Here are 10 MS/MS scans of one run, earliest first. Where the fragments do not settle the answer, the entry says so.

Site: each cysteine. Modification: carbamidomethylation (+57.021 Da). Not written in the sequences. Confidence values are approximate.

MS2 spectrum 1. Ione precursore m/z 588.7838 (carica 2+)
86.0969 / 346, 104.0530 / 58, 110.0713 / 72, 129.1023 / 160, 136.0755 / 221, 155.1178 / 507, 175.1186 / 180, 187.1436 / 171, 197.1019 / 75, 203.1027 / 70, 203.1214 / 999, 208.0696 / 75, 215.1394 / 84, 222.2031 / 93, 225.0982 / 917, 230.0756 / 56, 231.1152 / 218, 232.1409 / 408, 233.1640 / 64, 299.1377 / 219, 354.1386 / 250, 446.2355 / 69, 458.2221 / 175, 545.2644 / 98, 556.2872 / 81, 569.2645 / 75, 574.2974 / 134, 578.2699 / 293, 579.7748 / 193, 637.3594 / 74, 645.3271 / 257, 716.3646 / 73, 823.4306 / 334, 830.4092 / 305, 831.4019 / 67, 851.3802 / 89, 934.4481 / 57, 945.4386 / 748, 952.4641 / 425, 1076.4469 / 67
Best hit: VMDGGAAQVDGR as its M+1 isotope 90%
Formula: C46H78N16O18S; Cleavages seen: 8 of 11; Protein: Disks large 1 tumor suppressor protein (PSYICH_LOCUS9972, A0A9P0CX04); Residues: 141-152; Species: Psylliodes chrysocephalus; Neutral mass: 1175.553 Da (M+1 peak); Order taken from the database: V1-M2, V9-D10
Interpreted peaks: immonium M at 104.0530 | y(1) at 175.1186 | a(2) at 203.1214 | int(DGG) at 230.0756 | b(2) at 231.1152 | y(2) at 232.1409 | y(4) at 446.2355 | y(5)-H2O at 556.2872 | y(5) at 574.2974 | y(6) at 645.3271 | y(7) at 716.3646 | y(9) at 830.4092 | y(10) at 945.4386

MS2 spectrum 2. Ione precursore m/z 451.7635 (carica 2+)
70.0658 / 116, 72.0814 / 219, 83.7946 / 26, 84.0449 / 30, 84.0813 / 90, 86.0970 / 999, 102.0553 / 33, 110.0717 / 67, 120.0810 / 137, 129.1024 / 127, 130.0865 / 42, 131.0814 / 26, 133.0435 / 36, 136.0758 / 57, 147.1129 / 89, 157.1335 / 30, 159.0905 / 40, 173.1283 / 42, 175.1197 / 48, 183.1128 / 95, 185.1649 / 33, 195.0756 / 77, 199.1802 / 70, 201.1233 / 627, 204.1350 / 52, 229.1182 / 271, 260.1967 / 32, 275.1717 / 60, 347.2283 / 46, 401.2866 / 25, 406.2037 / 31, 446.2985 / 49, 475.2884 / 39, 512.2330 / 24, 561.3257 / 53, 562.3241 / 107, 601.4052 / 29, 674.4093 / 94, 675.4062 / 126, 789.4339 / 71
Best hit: LDLDVSIK 99%
Formula: C40H71N9O14; Error: +0.4 ppm; Cleavages seen: 7 of 7; Protein: Apolipophorin (PSYICH_LOCUS3168, A0A9P0CET2); Residues: 743-750; Species: Psylliodes chrysocephalus; Neutral mass: 901.512 Da; Order taken from the database: none
Interpreted peaks: immonium V at 72.0814 | immonium K-NH3 at 84.0813 | immonium L/I at 86.0970 | y(1)-H2O at 129.1024 | y(1)-NH3 at 130.0865 | y(1) at 147.1129 | a(2) at 201.1233 | b(2) at 229.1182 | y(2) at 260.1967 | y(3) at 347.2283 | y(4) at 446.2985 | y(5) at 561.3257 | y(6) at 674.4093 | y(7) at 789.4339

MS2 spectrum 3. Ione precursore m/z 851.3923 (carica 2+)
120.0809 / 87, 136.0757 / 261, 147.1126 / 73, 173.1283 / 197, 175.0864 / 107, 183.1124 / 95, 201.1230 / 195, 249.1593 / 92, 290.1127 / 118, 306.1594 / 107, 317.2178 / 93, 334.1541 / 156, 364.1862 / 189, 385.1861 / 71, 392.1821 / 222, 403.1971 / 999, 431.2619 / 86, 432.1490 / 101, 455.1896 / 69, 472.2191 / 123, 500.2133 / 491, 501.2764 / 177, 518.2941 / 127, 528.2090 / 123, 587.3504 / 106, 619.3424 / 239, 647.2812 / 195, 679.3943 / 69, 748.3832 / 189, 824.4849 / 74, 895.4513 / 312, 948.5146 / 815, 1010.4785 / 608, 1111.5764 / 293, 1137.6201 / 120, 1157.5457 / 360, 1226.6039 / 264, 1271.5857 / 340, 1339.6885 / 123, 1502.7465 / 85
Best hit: LD[Dehydrated]GYNFDFETSNGIK 85%
Formula: C77H108N18O26; Error: +1.1 ppm; Cleavages seen: 10 of 14; Protein: Uncharacterized protein (PSYICH_LOCUS6101, A0A9P0CME9); Residues: 40-54; Species: Psylliodes chrysocephalus; Neutral mass: 1700.770 Da; Order taken from the database: L1-Y4, G13-I14
Interpreted peaks: immonium F at 120.0809 | immonium Y at 136.0757 | y(1) at 147.1126 | a(2) at 183.1124 | y(3) at 317.2178 | y(4) at 431.2619 | int(D[Dehydrated]GYN) at 432.1490 | y(5) at 518.2941 | b(5)-NH3 at 528.2090 | y(6) at 619.3424 | y(7) at 748.3832 | y(8) at 895.4513 | y(9) at 1010.4785 | y(10) at 1157.5457 | y(11) at 1271.5857

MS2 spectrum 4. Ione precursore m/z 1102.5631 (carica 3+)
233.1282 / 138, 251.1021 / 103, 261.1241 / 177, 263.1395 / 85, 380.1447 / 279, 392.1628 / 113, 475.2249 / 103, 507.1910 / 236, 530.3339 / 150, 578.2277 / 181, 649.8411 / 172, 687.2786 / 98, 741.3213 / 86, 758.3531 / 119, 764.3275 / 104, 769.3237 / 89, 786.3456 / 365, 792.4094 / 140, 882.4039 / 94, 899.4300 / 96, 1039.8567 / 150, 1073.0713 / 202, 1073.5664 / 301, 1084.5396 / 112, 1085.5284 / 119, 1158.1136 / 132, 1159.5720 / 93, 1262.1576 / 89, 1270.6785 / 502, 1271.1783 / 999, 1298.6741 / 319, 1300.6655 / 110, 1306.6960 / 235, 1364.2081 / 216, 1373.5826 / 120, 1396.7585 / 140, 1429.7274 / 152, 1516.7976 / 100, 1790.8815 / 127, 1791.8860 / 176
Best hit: VSPYMDAPQGIGYGVTISAPHMHAHALELLK as its M+2 isotope 35%; or VSPYMDAPQ[Deamidated]GIGYGVTISAPHMHAHALELLK as its M+1 isotope 25%
Either deamidation, or the instrument picked a heavier isotope.
Neutral mass: 3304.667 Da (M+2 peak)
Interpreted peaks, assuming the first: b(7) at 764.3275 | y(29)+++ at 1039.8567 | y(20)++ at 1073.0713 | y(20)++ M+1 at 1073.5664 | y(22)++ at 1158.1136 | y(24)-NH3++ at 1262.1576 | y(24)++ at 1270.6785 | y(24)++ M+1 at 1271.1783 | y(12) at 1396.7585

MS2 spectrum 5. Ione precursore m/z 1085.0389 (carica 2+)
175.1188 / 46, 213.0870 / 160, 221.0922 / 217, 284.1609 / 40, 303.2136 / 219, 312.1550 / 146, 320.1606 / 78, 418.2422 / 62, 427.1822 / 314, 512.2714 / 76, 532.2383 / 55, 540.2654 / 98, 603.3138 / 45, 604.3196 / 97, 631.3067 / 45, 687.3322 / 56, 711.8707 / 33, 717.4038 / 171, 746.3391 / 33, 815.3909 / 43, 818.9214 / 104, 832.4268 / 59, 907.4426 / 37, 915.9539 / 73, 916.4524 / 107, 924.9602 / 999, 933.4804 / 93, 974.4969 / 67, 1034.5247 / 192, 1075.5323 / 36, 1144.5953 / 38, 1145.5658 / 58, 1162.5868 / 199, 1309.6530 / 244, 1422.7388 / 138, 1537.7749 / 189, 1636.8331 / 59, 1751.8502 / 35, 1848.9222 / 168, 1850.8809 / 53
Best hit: YGVPDVDLFQTTDLWDRK as its M+1 isotope 99%
Formula: C99H146N24O31; Cleavages seen: 15 of 17; Protein: Calponin-homology (CH) domain-containing protein (PSYICH_LOCUS6789, A0A9P0GE06); Residues: 89-106; Species: Psylliodes chrysocephalus; Neutral mass: 2168.063 Da (M+1 peak); Order taken from the database: Y1-G2, R17-K18
Interpreted peaks: int(PD) at 213.0870 | b(2) at 221.0922 | y(2) at 303.2136 | int(VPD) at 312.1550 | b(3) at 320.1606 | y(3) at 418.2422 | int(PDVD) at 427.1822 | b(5) at 532.2383 | int(PDVDL) at 540.2654 | a(6) at 603.3138 | y(4) at 604.3196 | b(6) at 631.3067 | int(PDVDLF) at 687.3322 | y(11)++ at 711.8707 | y(5) at 717.4038 | b(7) at 746.3391 | y(13)++ at 818.9214 | y(6) at 832.4268 | y(15)-H2O++ at 915.9539 | y(7)-NH3 at 916.4524 | y(15)++ at 924.9602 | y(7) at 933.4804 | y(16)++ at 974.4969 | y(8) at 1034.5247 | precursor-H2O++ at 1075.5323 | y(9)-NH3 at 1145.5658 | y(9) at 1162.5868 | y(10) at 1309.6530 | y(11) at 1422.7388 | y(12) at 1537.7749 | y(13) at 1636.8331 | y(14) at 1751.8502 | y(15) at 1848.9222

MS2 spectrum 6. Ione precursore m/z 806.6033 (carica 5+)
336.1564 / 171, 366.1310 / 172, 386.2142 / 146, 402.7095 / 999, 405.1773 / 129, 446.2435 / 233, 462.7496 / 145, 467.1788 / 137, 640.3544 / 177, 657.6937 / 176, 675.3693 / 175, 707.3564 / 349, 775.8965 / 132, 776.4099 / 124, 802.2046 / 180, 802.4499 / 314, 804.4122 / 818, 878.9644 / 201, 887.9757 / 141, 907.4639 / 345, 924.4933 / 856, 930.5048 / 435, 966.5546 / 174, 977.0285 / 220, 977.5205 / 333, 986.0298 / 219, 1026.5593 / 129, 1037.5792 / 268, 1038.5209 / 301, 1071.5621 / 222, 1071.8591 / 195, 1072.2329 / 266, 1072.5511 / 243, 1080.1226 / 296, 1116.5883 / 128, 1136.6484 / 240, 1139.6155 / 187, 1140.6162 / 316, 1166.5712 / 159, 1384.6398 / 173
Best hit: AYTSYDISCLQHLELSGEVPLVHFTFTLPPSHPNR as its M+3 isotope 55%
Neutral mass: 4027.980 Da (M+3 peak)
Interpreted peaks: b(3) at 336.1564 | int(SYD) at 366.1310 | y(3) at 386.2142 | y(7)++ at 402.7095 | b(4)-H2O at 405.1773 | int(TSYD) at 467.1788 | y(6) at 707.3564 | y(13)++ at 775.8965 | y(7) at 804.4122 | y(16)++ at 930.5048 | y(28)+++ at 1071.5621 | y(20)++ at 1116.5883

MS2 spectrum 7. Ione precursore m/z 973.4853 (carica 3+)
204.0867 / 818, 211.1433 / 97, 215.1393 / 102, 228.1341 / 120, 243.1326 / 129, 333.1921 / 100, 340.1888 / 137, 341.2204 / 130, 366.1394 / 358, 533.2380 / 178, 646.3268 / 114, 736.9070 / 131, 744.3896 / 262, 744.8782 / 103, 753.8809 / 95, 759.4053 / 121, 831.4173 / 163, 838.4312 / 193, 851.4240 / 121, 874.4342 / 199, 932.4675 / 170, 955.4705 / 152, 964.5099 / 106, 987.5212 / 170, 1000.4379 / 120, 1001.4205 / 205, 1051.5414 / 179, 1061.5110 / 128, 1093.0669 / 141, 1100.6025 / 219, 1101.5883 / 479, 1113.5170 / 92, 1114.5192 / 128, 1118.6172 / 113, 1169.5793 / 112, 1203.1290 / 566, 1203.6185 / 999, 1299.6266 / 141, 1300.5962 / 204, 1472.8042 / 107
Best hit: EIISFNIEEQLPIEAEETSPDNVTAK as its M+2 isotope 55%
Neutral mass: 2917.434 Da (M+2 peak)
Interpreted peaks: a(2) at 215.1393 | b(2) at 243.1326 | y(7) at 744.3896 | y(8) at 831.4173 | y(9) at 932.4675 | y(10) at 1061.5110 | b(11)-NH3 at 1299.6266

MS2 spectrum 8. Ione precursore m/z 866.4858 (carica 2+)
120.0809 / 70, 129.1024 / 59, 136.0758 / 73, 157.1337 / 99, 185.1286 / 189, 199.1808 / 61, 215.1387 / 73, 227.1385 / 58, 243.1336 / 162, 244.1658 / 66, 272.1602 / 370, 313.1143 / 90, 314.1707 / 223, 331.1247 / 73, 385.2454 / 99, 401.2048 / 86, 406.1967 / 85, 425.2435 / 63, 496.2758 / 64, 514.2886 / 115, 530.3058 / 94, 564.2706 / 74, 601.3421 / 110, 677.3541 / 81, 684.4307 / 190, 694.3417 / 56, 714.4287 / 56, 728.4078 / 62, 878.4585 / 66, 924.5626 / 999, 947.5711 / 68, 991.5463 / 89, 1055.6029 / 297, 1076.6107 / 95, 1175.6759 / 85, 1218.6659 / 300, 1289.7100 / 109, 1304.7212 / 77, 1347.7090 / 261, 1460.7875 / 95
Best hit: ALEIEVEYVPIDVLK as its M+2 isotope 55%
Neutral mass: 1730.957 Da (M+2 peak)
Interpreted peaks: y(1)-H2O at 129.1024 | immonium Y at 136.0758 | a(2) at 157.1337 | b(2) at 185.1286 | b(3) at 314.1707 | y(6) at 684.4307

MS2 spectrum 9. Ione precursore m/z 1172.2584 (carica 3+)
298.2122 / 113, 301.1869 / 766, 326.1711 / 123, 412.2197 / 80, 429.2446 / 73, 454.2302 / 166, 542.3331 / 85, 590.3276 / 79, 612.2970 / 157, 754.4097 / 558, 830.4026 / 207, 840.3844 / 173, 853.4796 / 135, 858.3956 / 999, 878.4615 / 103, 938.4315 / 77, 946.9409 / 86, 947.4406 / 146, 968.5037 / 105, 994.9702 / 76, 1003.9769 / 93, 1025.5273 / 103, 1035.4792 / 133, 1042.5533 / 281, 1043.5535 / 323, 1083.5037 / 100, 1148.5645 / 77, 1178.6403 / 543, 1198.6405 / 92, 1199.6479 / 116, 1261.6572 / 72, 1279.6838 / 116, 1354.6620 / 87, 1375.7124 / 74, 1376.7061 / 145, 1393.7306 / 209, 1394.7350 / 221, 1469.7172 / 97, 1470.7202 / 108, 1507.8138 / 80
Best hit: ERQDESIPQGTIDFFELINTPIDVPDLQPGK as its M+3 isotope 80%; or ERQDESIPQGTIDFFELIN[Deamidated]TPIDVPDLQPGK as its M+2 isotope 10%
Either deamidation, or the instrument picked a heavier isotope.
Protein: Uncharacterized protein (PSYICH_LOCUS9438, A0A9P0GGM8); Residues: 181-211; Species: Psylliodes chrysocephalus; Neutral mass: 3513.753 Da (M+3 peak)
Interpreted peaks, assuming the first: y(3) at 301.1869 | int(PID) at 326.1711 | y(4)-NH3 at 412.2197 | y(4) at 429.2446 | int(PDLQ) at 454.2302 | y(5) at 542.3331 | int(PQGTID) at 612.2970 | y(7) at 754.4097 | a(7) at 830.4026 | b(7)-H2O at 840.3844 | y(8) at 853.4796 | b(7) at 858.3956 | b(8)-NH3 at 938.4315 | b(16)++ at 946.9409 | b(16)++ M+1 at 947.4406 | y(9) at 968.5037 | b(17)-NH3++ at 994.9702 | b(9) at 1083.5037 | y(11) at 1178.6403 | y(12) at 1279.6838 | b(12) at 1354.6620 | y(13)-H2O at 1375.7124 | y(13)-NH3 at 1376.7061 | y(13) at 1393.7306 | y(13) M+1 at 1394.7350

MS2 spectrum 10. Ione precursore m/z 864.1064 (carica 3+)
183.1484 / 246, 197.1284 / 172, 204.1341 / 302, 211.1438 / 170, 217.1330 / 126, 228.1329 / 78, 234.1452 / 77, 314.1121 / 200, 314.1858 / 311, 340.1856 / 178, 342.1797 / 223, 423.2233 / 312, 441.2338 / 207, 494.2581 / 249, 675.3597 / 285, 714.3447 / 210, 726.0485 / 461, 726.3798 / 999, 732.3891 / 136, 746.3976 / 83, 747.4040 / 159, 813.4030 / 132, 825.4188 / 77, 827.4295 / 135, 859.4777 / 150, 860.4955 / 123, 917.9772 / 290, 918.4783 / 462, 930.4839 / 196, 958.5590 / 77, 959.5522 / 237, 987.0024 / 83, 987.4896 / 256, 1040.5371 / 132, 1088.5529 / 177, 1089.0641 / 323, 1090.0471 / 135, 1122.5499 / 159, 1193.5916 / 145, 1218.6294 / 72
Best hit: QWVPPFPLFGQ[Deamidated]VASAHIFTFDGK 85%
Formula: C127H176N28O31; Error: -3.2 ppm; Cleavages seen: 9 of 22; Protein: Apolipophorin (PSYICH_LOCUS3168, A0A9P0CET2); Residues: 2797-2819; Species: Psylliodes chrysocephalus; Neutral mass: 2589.297 Da; Order taken from the database: Q1-V3, P5-F6, P7-L8, F9-V12, S14-H16, F18-D21, G22-K23
Interpreted peaks: y(2) at 204.1341 | int(PPF) at 342.1797 | y(6) at 714.3447 | y(15)++ at 813.4030 | y(7) at 827.4295 | y(17)++ at 918.4783 | b(17)-NH3++ at 930.4839 | y(19)++ at 1040.5371 | y(20)++ at 1089.0641 | y(10) at 1122.5499 | y(11) at 1193.5916

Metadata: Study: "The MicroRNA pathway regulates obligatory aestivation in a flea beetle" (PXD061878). Origin (species): Psylliodes chrysocephalus. The study asks whether the microRNA pathway regulates obligatory summer dormancy (aestivation) in the cabbage stem flea beetle. Female adults fed dsRNA against Dicer-1 and Drosha, or control dsRNA against GFP, were sampled before aestivation (5 days) and during aestivation (15 days), with controls also at 30 days. Whole-body proteomes were compared by label-free quantification. Sample details: material: whole body, adult females (pool of 4). Proteins were subjected to digestion with trypsin. How were the spectra acquired? On Q Exactive, using HCD.